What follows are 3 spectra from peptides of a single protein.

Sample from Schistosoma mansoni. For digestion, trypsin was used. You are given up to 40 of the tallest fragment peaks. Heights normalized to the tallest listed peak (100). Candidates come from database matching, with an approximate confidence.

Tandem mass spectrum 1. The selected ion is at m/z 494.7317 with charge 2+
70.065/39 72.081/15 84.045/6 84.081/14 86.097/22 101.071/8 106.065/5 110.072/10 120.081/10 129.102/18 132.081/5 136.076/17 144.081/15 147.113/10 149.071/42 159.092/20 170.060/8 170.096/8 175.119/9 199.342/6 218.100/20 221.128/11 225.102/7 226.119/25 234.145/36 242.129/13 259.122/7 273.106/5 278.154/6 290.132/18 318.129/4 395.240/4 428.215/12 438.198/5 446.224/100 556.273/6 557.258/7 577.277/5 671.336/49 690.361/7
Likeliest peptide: WMPQPDSK, 99%
Peak annotations: 70.065 -> imm(P), 84.045 -> imm(Q-NH3), 84.081 -> imm(K-NH3), 101.071 -> imm(Q), 129.102 -> y1-H2O, 147.113 -> y1, 159.092 -> imm(W), 226.119 -> internal PQ, 234.145 -> y2, 290.132 -> a2, 318.129 -> b2, 428.215 -> y4-H2O, 438.198 -> internal PQPD, 446.224 -> y4, 556.273 -> y5-H2O, 557.258 -> y5-NH3, 671.336 -> y6

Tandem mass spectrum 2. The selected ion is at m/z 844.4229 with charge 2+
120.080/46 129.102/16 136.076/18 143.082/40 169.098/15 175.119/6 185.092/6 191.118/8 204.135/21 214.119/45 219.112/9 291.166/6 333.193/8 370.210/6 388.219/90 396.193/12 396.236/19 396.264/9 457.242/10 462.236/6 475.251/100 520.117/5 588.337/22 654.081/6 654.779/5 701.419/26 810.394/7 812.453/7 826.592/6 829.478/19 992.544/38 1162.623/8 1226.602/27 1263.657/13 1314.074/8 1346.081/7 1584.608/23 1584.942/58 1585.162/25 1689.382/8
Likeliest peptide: AAAFTSM[Oxidation]YQLISPSGK, 99%
Peak annotations: 120.080 -> imm(F), 129.102 -> y1-H2O, 136.076 -> imm(Y), 143.082 -> b2, 185.092 -> internal SP, 191.118 -> internal AF-CO, 204.135 -> y2, 214.119 -> b3, 219.112 -> internal AF, 291.166 -> y3, 370.210 -> y4-H2O, 388.219 -> y4, 457.242 -> y5-H2O, 462.236 -> b5, 475.251 -> y5, 588.337 -> y6, 701.419 -> y7, 812.453 -> y8-NH3, 829.478 -> y8, 992.544 -> y9, 1226.602 -> y11, 1263.657 -> y12-CH4SO

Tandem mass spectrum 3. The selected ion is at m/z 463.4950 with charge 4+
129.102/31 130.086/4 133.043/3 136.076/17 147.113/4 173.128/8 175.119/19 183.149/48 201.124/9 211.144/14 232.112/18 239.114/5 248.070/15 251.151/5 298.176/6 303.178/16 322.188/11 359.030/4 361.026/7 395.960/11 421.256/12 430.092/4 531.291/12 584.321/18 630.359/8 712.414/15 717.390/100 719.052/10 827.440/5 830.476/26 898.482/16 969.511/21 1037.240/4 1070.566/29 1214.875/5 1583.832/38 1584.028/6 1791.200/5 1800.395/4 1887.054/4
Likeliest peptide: LSC[Carbamidomethyl]VAIHTAADKYVFR, 99%
Peak annotations: 133.043 -> imm(C(cam)), 136.076 -> imm(Y), 173.128 -> a2, 175.119 -> y1, 201.124 -> b2, 322.188 -> y2, 421.256 -> y3, 584.321 -> y4, 712.414 -> y5, 827.440 -> y6, 898.482 -> y7, 969.511 -> y8, 1070.566 -> y9

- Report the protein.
  Vesicle-fusing ATPase (G4VMW9).

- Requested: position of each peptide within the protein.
  LSCVAIHTAADKYVFR (30-45), WMPQPDSK (175-182), AAAFTSMYQLISPSGK (447-462).

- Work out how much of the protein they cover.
  Coverage = 40/743 residues = 5%.